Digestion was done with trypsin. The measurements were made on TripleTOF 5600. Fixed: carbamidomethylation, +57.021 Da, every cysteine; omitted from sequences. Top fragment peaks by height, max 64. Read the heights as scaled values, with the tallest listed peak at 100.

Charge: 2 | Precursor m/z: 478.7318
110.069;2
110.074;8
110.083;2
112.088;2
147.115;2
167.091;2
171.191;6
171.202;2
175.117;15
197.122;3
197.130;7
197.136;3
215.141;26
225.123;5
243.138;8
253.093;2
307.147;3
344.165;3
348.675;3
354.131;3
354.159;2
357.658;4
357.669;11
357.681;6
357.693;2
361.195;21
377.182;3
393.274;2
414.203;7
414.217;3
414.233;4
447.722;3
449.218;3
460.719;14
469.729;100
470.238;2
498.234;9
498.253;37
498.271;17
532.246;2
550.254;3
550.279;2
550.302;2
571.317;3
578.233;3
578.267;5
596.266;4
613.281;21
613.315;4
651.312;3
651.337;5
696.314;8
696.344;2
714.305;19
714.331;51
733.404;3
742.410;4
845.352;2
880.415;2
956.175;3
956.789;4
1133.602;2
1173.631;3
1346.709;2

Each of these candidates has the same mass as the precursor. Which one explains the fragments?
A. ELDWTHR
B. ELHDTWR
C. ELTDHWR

Option C. Matching the b and y ions to the spectrum gives 5 for A, 7 for B and 10 for C.

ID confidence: 99%
Assignments: 110.069 (H immonium), 112.088 (R-NH3 immonium), 175.117 (y(1)+), 215.141 (a(2)+), 225.123 (b(2)-H2O+), 243.138 (b(2)+), 253.093 (int(DH)), 307.147 (y(4)++), 344.165 (y(2)-NH3+), 357.669 (y(5)++), 361.195 (y(2)+), 414.217 (y(6)++), 469.729 (p-H2O++), 498.253 (y(3)+), 578.267 (b(5)-H2O+), 596.266 (b(5)+), 613.281 (y(4)+), 696.314 (y(5)-H2O+), 714.331 (y(5)+)